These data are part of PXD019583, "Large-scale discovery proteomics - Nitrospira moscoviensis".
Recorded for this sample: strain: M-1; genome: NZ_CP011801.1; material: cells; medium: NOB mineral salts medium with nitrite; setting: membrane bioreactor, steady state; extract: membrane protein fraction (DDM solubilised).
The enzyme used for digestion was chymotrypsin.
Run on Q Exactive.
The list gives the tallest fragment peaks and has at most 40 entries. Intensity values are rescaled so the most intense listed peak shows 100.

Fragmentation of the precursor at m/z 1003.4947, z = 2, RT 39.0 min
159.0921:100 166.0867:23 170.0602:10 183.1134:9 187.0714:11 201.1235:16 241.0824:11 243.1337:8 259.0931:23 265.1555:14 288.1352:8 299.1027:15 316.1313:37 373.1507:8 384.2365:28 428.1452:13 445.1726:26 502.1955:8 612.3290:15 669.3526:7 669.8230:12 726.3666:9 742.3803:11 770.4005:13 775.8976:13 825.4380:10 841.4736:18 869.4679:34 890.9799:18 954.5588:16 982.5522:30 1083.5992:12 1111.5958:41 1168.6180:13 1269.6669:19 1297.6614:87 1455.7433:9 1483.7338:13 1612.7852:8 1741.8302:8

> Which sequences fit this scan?
RLNPMGTVLEGEWEEVF
Match confidence: 0.99

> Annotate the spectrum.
[(159.0921, "W immonium"), (166.0867, "y_1"), (183.1134, "internal TV-H2O"), (187.0714, "internal EG"), (201.1235, "internal TV"), (241.0824, "internal EE-H2O"), (243.1337, "internal LE"), (259.0931, "internal EE"), (265.1555, "y_2"), (288.1352, "internal EW-CO"), (316.1313, "internal EW"), (373.1507, "internal GEW"), (384.2365, "b_3"), (445.1726, "internal EWE"), (502.1955, "internal EGEW"), (612.3290, "b_5"), (669.3526, "b_6"), (742.3803, "b_13++"), (770.4005, "b_7"), (841.4736, "a_8"), (869.4679, "b_8"), (954.5588, "a_9"), (982.5522, "b_9"), (1083.5992, "a_10"), (1111.5958, "b_10"), (1168.6180, "b_11"), (1269.6669, "a_12"), (1297.6614, "b_12"), (1455.7433, "a_13"), (1483.7338, "b_13"), (1612.7852, "b_14"), (1741.8302, "b_15")]

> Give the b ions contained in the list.
b3, b5, b6, b7, b8, b9, b10, b11, b12, b13, b14 and b15.

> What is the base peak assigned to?
At m/z 159.0921: W immonium, corresponding to the immonium ion of tryptophan.